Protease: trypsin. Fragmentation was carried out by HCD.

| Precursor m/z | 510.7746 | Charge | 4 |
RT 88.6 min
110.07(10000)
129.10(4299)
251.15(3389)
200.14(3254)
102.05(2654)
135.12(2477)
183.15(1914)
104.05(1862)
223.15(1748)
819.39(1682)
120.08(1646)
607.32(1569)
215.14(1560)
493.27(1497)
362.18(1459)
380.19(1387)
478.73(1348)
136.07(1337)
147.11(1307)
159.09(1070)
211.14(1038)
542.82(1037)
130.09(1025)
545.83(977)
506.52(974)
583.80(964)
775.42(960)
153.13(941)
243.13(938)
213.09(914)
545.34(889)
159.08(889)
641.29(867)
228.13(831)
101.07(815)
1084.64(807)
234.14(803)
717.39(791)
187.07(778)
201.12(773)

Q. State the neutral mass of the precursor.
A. The value is 2039.069 Da, the product of (m/z − 1.00728) and 4.

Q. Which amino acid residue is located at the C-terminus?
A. K, lysine.

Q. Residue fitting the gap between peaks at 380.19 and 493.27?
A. A difference of 113.08 is observed; it matches leucine or isoleucine (L/I), residue mass 113.08.

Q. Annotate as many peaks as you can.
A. y1+ (147.11); y4+ (545.34); y6+ (775.42); y9+ (1084.64); y9++ (542.82); y12++ (717.39); b2+ (251.15); b3+ (380.19); b4+ (493.27); b5+ (607.32); b7+ (819.39); b8++ (478.73); b10++ (583.80); y1-H2O+ (129.10); y1-NH3+ (130.09); b3-H2O+ (362.18); a2+ (223.15); precursor-NH3++++ (506.52); internal PI-CO (183.15); internal IN-CO (200.14); internal PI (211.14); internal PD (213.09); internal TL (215.14); internal IN (228.13); internal LE (243.13); Imm-E (102.05); Imm-H (110.07)

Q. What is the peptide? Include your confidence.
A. HLEINPDHPIVETLRQ(+0.98)K - confident

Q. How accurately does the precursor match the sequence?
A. The computed m/z is 510.7773; the error is therefore -5.2 ppm.

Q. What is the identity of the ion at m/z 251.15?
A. mz=251.15; ion=b2+; description=the first 2 residues (HL), charge 1+

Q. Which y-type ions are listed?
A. y1, y4, y6, y9 and y12.